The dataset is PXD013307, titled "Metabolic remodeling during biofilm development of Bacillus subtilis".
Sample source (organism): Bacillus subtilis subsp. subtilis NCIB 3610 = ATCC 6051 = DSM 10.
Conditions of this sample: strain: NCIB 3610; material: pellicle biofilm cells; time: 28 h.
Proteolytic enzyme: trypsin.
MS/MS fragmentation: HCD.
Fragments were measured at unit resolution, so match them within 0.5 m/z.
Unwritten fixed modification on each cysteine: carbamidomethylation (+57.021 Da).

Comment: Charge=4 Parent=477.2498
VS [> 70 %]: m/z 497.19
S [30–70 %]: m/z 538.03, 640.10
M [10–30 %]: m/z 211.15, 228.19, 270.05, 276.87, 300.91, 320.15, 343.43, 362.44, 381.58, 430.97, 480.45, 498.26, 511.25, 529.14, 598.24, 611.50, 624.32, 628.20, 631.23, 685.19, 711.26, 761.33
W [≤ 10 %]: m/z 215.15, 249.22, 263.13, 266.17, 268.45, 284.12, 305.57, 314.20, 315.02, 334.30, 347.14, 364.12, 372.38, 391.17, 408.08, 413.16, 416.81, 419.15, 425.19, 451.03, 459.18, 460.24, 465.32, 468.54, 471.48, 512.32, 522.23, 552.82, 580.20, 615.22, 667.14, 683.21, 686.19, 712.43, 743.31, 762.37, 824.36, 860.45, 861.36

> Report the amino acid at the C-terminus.
K (lysine).

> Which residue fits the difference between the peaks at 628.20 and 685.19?
They sit 56.99 apart, and that matches glycine (G) (residue mass 57.02).

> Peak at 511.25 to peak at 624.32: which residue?
The interval measures 113.07 and matches leucine or isoleucine (L/I), residue mass 113.08.

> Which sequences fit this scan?
- ARPGDMGFDVVHLNLHK [99%]

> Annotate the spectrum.
ion	m/z
y2	284.12
y4	511.25
y5	624.32
y6	761.33
y7	860.45
y7^2+	430.97
y8^2+	480.45
y9^2+	538.03
y10^2+	611.50
y11^2+	640.10
b2	228.19
b5	497.19
b6	628.20
b7	685.19
b8^2+	416.81
b2-NH3	211.15
b4-H2O	364.12
b5 iso1	498.26
b7 iso1	686.19
y6 iso1	762.37
y7 iso1	861.36